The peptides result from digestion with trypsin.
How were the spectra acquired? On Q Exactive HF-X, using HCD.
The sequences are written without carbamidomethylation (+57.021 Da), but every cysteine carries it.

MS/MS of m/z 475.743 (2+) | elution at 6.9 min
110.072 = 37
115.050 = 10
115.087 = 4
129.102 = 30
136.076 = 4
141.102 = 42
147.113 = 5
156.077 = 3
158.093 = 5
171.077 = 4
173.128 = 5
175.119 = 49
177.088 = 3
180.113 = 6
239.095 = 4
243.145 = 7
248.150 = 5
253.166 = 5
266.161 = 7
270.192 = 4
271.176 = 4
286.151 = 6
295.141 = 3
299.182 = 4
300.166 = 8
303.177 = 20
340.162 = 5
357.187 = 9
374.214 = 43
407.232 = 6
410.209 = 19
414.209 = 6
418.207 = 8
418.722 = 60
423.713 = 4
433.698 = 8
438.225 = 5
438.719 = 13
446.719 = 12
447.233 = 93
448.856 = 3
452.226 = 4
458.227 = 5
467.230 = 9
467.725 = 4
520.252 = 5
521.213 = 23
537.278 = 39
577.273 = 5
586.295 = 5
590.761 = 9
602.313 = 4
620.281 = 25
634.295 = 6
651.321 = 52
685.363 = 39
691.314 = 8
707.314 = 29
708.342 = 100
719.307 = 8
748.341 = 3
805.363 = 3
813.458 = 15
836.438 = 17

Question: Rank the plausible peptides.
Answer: K[+114.0429]GNYAQR
Confidence: 99%
Other contenders: n/a

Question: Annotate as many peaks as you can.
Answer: 136.076 = imm Y, 158.093 = y_1-NH3, 175.119 = y_1, 286.151 = y_2-NH3, 300.166 = b_2, 303.177 = y_2, 357.187 = y_3-NH3, 374.214 = y_3, 414.209 = b_3, 467.230 = prec-NH3(2+), 520.252 = y_4-NH3, 537.278 = y_4, 577.273 = b_4, 634.295 = y_5-NH3, 651.321 = y_5, 691.314 = y_6-NH3, 708.342 = y_6

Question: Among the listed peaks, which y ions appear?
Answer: y1, y2, y3, y4, y5 and y6.